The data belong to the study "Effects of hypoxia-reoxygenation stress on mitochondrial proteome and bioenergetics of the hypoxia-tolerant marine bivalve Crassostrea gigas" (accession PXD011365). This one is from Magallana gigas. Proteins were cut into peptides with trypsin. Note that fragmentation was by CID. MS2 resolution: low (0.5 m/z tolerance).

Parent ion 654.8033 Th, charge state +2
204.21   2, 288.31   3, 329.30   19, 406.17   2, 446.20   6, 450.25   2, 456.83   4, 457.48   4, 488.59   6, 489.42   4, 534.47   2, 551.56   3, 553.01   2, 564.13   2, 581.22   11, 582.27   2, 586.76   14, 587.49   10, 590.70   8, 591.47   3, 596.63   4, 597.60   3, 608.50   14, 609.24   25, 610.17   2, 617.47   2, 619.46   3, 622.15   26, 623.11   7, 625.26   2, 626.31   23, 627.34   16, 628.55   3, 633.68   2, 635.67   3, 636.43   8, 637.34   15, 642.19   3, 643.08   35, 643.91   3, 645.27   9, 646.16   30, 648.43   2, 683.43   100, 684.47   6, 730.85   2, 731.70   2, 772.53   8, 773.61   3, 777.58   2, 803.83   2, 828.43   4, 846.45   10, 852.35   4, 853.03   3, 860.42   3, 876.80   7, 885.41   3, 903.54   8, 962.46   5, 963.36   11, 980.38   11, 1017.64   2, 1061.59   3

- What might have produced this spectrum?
  1. AGYNGYPEQPGR: confident

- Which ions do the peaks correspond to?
  y3 329.30
y6 683.43
y7 846.45
y8 903.54
y9 1017.64
y10^2 590.70
y11^2 619.46
b4 406.17
b6 626.31
b8 852.35
b9 980.38
y7-H2O 828.43
y8-H2O 885.41
b5-NH3 446.20
b6-NH3 609.24
b9-H2O 962.46
b9-NH3 963.36
precursor-H2O^2 646.16
b6-NH3+i 610.17
y6+i 684.47

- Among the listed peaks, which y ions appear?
  y3, y6, y7, y8, y9, y10 and y11.

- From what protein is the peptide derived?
  Zonadhesin (CGI_10017538, K1QWY3), residues 1745 to 1756 (shared; other genes: 1).

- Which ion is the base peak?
  The ion y6 gives the peak at m/z 683.43; it corresponds to the last 6 residues (PEQPGR), charge 1+.